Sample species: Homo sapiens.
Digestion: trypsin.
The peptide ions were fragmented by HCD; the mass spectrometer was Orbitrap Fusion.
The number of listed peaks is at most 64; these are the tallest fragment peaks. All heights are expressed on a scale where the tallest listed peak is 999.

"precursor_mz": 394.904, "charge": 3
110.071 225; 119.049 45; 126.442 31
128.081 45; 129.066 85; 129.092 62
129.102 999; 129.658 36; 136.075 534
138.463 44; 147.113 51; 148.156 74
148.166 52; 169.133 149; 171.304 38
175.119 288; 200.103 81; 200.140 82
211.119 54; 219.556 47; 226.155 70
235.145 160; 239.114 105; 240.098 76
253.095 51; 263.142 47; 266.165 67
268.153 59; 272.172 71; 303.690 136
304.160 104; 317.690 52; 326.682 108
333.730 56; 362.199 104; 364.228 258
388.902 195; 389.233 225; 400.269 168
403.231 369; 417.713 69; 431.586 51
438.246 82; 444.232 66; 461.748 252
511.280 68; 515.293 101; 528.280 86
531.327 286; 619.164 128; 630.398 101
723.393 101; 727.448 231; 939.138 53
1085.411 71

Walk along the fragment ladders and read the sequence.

For the precursor at m/z 394.904 in charge state 3+, the neutral mass is 1181.690 Da.

y series, read from the C-terminus, beginning at water plus a proton (19.018):
y1 175.119: +156.101 = R
y2 304.160: +129.041 = E
y3 403.231: +99.071 = V
y4 531.327: +128.096 = K
y5 630.398: +99.071 = V
y6 727.448: +97.050 = P
The gap from the last y ion to the whole peptide (MH+) is 455.25, which corresponds to a stretch that the mass alone does not identify

What the steps support is <455.25>PVKVER; they leave the rest open.

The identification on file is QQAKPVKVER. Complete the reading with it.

455.25: QQAK, 455.249 by calculation
Whole peptide: calculated 1181.688 Da, measured 1181.690.

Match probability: 0.99
Peak annotations: 175.119: y1 | 239.114: b2-H2O | 240.098: b2-NH3 | 266.165: y4++ | 268.153: b5-H2O++ | 304.160: y2 | 317.690: b6-H2O++ | 364.228: y6++ | 388.902: precursor-H2O+++ | 389.233: precursor-NH3+++ | 403.231: y3 | 438.246: b4-H2O | 531.327: y4 | 630.398: y5 | 727.448: y6